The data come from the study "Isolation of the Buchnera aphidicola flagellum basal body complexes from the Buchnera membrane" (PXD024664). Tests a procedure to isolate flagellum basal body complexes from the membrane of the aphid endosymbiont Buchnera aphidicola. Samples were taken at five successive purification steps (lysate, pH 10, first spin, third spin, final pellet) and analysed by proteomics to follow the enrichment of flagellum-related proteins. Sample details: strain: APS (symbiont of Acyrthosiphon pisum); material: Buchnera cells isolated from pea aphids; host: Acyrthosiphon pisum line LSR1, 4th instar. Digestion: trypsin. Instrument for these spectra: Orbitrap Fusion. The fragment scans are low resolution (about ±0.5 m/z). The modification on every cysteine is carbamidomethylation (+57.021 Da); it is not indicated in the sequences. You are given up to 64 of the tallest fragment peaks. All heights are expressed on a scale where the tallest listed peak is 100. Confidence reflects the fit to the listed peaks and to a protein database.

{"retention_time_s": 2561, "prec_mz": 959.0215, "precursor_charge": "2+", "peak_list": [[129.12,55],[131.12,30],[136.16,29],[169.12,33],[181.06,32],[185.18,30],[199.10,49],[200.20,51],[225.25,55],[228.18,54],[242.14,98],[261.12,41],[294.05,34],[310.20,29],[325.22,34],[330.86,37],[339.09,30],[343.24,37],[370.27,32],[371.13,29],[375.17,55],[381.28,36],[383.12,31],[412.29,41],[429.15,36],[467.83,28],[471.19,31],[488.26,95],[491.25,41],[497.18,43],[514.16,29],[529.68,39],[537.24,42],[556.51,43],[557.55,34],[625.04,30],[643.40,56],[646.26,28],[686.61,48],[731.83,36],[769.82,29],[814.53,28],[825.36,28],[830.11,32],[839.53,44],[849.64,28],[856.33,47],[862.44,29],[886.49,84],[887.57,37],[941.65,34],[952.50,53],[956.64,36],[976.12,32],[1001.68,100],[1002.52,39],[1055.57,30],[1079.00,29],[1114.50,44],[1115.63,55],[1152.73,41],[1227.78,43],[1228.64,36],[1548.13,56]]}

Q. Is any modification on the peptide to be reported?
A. No, nothing to report.

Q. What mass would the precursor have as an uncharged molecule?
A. Subtract 1.00728 from the m/z and multiply the result by 2: 1916.028 Da.

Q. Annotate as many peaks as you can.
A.
242.14  b2+
1548.13  y14+
225.25  b2-NH3+
129.12  y1-H2O+
952.50  y8+
839.53  y7+
1152.73  y10+
381.28  y3+
370.27  b3+
310.20  y2+
1079.00  b10+
136.16  Y immonium
849.64  b8-NH3+
467.83  y8-H2O++

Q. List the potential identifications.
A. LQQPLNATVLTLDEAYK
Est. probability: 0.99
Next best: none close